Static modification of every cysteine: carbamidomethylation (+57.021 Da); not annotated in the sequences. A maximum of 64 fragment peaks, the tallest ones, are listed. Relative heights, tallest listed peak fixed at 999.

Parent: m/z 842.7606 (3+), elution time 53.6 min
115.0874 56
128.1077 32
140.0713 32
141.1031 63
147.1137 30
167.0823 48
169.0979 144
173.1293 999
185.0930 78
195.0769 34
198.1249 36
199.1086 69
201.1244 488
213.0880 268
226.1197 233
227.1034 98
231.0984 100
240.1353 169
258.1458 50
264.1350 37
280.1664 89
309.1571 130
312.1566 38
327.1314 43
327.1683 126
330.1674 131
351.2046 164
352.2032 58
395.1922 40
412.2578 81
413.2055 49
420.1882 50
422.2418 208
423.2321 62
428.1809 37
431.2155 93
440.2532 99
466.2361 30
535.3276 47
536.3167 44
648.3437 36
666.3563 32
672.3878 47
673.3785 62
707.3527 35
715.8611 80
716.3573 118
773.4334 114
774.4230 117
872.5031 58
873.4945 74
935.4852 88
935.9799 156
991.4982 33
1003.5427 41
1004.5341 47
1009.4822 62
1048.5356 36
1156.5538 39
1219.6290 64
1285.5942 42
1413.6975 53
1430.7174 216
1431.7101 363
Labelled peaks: 141.1031 is internal-PA-CO; 147.1137 is y1; 169.0979 is internal-PA; 173.1293 is a2; 185.0930 is internal-PD-CO; 198.1249 is internal-PQ-CO; 199.1086 is internal-TP; 201.1244 is b2; 213.0880 is internal-PD; 226.1197 is internal-PQ; 231.0984 is internal-ET; 240.1353 is internal-PAA; 258.1458 is y2-NH3; 309.1571 is internal-TPQ-H2O; 312.1566 is b3-H2O; 327.1683 is internal-TPQ; 330.1674 is b3; 413.2055 is b4-H2O; 422.2418 is y3; 431.2155 is b4; 440.2532 is internal-PAASL; 535.3276 is y4; 672.3878 is y5; 707.3527 is y12-H2O^2+; 716.3573 is y12^2+; 773.4334 is y6; 872.5031 is y7; 935.9799 is y17^2+; 991.4982 is y18-NH3^2+; 1003.5427 is y8; 1048.5356 is y19^2+; 1219.6290 is y10; 1413.6975 is y12-H2O; 1431.7101 is y12
Peptide matches:
* SLETPQPAASLPDN(+0.98)TMVTHLFQK	98%
Mods: deamidation on N14
Molecular formula: C111H176N28O37S
Error: +5.1 ppm
Cleavages seen: 13 of 22
Protein: Serine/threonine-protein phosphatase 6 regulatory subunit 2 (PPP6R2, O75170)
Location: 427-449
Taxon: Homo sapiens
Neutral mass: 2525.260 Da

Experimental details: organism=Homo sapiens. Digestion: trypsin. Peptides were fragmented with HCD.